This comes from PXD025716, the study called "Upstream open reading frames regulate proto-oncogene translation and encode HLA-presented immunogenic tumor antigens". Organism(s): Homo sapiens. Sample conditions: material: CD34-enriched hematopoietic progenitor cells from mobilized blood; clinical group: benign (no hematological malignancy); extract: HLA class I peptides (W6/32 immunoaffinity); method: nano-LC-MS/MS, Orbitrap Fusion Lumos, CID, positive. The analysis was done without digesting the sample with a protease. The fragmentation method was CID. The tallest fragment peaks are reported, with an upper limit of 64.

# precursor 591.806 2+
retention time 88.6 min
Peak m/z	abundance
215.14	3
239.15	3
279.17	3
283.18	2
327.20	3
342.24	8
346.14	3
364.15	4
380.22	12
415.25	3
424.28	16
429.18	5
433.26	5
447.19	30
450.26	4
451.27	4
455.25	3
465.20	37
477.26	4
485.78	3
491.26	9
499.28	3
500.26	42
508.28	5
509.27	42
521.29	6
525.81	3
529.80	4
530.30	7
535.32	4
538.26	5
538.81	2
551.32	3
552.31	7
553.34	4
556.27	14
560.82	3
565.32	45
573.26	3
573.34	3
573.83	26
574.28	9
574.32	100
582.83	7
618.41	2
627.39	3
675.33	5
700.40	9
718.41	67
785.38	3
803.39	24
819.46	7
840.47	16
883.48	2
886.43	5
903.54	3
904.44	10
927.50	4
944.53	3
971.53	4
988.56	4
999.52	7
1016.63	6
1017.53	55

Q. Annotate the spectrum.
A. 279.17 -> y2, 346.14 -> b3-H2O, 364.15 -> b3, 380.22 -> y3, 447.19 -> b4-H2O, 465.20 -> b4, 508.28 -> y4, 553.34 -> int(PLQTL), 675.33 -> b6, 700.40 -> y6-H2O, 718.41 -> y6, 785.38 -> b7-H2O, 803.39 -> b7, 819.46 -> y7, 886.43 -> b8-H2O, 904.44 -> b8, 999.52 -> b9-H2O, 1017.53 -> b9

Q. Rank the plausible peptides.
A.
- EYATPLQTLF | high, 99%

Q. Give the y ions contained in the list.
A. y2, y3, y4, y6 and y7.